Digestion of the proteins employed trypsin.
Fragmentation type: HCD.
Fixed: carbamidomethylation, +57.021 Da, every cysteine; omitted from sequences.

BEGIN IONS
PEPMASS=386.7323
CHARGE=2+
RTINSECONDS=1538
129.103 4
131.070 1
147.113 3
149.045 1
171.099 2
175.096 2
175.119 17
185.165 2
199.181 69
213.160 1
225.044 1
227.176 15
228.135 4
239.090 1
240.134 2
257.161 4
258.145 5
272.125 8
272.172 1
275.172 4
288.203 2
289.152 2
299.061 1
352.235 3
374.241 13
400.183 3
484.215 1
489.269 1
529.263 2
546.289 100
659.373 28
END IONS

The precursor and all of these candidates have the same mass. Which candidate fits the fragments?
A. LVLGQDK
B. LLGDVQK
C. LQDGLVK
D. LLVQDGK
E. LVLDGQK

B: LLGDVQK. b and y ions that find a matching peak: 3 for A, 7 for B, 2 for C, 4 for D and 4 for E.

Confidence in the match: very high, 99%
Labelled peaks:
ion	m/z
y1-H2O	129.103
y1	147.113
a2	199.181
b2	227.176
internal-VQ	228.135
y2-H2O	257.161
y2-NH3	258.145
internal-GDV	272.125
y2	275.172
y3	374.241
internal-GDVQ	400.183
y4	489.269
y5-NH3	529.263
y5	546.289
y6	659.373